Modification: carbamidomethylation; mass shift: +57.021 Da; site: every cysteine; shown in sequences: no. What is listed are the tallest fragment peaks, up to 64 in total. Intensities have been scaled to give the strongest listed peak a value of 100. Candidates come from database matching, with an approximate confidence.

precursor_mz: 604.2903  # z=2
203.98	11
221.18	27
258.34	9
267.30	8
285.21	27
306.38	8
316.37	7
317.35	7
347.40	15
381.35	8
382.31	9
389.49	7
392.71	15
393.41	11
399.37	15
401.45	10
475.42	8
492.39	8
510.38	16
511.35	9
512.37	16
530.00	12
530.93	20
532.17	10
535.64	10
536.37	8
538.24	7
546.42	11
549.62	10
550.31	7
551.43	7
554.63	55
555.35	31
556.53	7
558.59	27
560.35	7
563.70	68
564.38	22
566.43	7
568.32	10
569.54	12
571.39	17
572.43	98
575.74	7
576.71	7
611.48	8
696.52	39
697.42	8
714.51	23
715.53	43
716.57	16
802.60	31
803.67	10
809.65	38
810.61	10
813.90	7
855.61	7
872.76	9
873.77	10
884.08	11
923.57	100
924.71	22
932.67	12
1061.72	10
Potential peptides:
* M(ox)HNLVSYAEK (99%)
Modified residues: oxidation on M1; Monoisotopic mass: 1206.5703 Da; Intensity explained: 35%; Cleavages seen: 9 of 9; Protein's organism: Drosophila melanogaster; Measured neutral mass: 1206.566 Da; Order taken from the database: none
Ion assignments:
y2-H2O	258.34
b2-H2O	267.30
b2	285.21
y3	347.40
b3-H2O	381.35
b3-NH3	382.31
b3	399.37
y4-H2O	492.39
y4	510.38
b4	512.37
y9++	530.93
b5	611.48
y6	696.52
y6 M+1	697.42
y7	809.65
y7 M+1	810.61
y8	923.57
y8 M+1	924.71
b8	932.67
b9	1061.72

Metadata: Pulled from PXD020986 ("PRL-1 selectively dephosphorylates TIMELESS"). This one is from Drosophila melanogaster. Digest: trypsin. Tandem mass spectra were obtained on LTQ Orbitrap Elite by means of CID fragmentation. Low-resolution MS/MS; allow 0.5 m/z on fragment masses.